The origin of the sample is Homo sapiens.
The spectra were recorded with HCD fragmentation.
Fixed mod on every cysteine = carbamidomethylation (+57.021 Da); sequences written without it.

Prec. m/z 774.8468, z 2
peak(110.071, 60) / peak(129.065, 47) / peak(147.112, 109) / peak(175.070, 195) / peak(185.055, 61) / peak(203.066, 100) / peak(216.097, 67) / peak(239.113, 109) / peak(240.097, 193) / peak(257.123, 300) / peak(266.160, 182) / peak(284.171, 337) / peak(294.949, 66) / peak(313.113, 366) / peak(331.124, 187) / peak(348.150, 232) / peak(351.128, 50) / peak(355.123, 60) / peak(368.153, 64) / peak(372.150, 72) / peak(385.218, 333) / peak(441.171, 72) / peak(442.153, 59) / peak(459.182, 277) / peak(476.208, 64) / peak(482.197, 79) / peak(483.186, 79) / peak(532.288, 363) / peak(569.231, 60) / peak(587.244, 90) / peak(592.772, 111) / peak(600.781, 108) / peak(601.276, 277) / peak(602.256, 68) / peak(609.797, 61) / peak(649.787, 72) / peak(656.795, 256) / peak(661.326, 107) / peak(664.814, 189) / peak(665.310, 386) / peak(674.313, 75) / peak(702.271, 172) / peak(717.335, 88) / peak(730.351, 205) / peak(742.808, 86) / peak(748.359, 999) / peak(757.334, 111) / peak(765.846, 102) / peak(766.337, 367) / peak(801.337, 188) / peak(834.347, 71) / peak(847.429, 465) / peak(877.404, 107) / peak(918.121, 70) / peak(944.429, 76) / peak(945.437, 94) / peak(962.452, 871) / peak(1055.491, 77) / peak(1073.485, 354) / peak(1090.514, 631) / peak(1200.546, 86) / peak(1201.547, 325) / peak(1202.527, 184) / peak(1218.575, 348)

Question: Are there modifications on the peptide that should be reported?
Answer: Modifications to report: none.

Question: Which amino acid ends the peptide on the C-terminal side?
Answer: K = lysine.

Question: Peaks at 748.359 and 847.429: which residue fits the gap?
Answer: Here the gap is 99.070, a match for valine (V) with its residue mass of 99.068.

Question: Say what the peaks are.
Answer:
- 748.36: y6
- 962.45: y8
- 1090.51: y9
- 847.43: y7
- 665.31: y11-17^2+
- 766.34: p-17^2+
- 313.11: b3-18
- 532.29: y4
- 1073.49: y9-17
- 1218.58: y10
- 284.17: y2
- 385.22: y3
- 1201.55: y10-17
- 257.12: internal-QQ
- 459.18: b4
- 601.28: y10-17^2+
- 730.35: y6-18
- 175.07: a2
- 664.81: y11-18^2+
- 801.34: b7
- 331.12: b3
- 266.16: y2-18
- 702.27: b6
- 239.11: internal-TH
- 147.11: y1
- 600.78: y10-18^2+
- 661.33: y5
- 765.85: p-18^2+
- 203.07: b2
- 945.44: y8-17
- 587.24: b5
- 717.34: y12^2+
- 441.17: b4-18
- 372.15: internal-QQD
- 216.10: internal-SQ
- 185.06: b2-18
- 609.80: y10^2+
- 110.07: imm. H
- 569.23: b5-18
- 442.15: b4-17

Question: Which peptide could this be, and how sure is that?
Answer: DSQQQDVSEFTHK (prob. 99%)

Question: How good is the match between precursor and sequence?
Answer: The theoretical m/z is 774.8499, which gives an error of -4.0 ppm.